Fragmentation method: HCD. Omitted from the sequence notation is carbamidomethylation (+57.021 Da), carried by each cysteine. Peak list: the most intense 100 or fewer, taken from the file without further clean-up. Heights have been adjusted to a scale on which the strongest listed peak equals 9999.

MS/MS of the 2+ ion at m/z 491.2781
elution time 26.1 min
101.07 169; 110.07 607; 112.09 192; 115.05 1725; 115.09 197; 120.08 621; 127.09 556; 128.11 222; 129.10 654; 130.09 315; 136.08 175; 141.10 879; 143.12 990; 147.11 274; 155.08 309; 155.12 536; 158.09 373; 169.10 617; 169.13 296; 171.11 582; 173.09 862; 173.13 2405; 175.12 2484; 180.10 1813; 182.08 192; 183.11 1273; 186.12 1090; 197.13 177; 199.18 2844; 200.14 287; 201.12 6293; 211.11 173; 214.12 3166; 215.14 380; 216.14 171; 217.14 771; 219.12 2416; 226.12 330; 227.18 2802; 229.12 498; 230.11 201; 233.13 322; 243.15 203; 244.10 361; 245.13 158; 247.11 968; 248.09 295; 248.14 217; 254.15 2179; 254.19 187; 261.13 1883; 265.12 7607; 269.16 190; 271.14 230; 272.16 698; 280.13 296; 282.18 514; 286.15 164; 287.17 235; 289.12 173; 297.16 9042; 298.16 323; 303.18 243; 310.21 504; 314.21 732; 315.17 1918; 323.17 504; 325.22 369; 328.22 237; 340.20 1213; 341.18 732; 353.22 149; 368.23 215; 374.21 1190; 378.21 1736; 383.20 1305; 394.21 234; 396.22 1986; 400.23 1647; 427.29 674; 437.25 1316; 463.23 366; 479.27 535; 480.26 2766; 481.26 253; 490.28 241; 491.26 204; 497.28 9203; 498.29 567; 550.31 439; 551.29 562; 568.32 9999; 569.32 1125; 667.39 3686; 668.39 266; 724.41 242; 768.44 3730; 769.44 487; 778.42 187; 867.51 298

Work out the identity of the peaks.
175.12 = y1, 303.18 = y3, 400.23 = y4, 497.28 = y5, 568.32 = y6, 667.39 = y7, 768.44 = y8, 867.51 = y9, 115.05 = b1, 214.12 = b2, 315.17 = b3, 158.09 = y1-NH3, 286.15 = y3-NH3, 383.20 = y4-NH3, 480.26 = y5-NH3, 551.29 = y6-NH3, 297.16 = b3-H2O, 396.22 = b4-H2O, 186.12 = a2, 287.17 = a3, 127.09 = internal-PG-CO, 141.10 = internal-AP-CO, 143.12 = internal-VA-CO, 155.08 = internal-PG, 169.10 = internal-AP, 171.11 = internal-VA, 173.13 = internal-VT-CO, 183.11 = internal-VT-H2O, 201.12 = internal-VT, 226.12 = internal-PGA, 254.15 = internal-TVA-H2O, 272.16 = internal-TVA, 323.17 = internal-APPG, 112.09 = imm(R-NH3), 298.16 = b3-H2O isotope, 481.26 = y5-NH3 isotope, 498.29 = y5 isotope, 569.32 = y6 isotope, 668.39 = y7 isotope, 769.44 = y8 isotope

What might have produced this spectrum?
(carb)-AVTVAPPGAR
Match confidence: confident
Other candidates: nothing close

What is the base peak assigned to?
m/z 568.32 = y6; the last 6 residues (APPGAR), charge 1+.

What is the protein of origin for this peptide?
Heterogeneous nuclear ribonucleoprotein U (HNRNPU, Q00839), residues 195 to 204.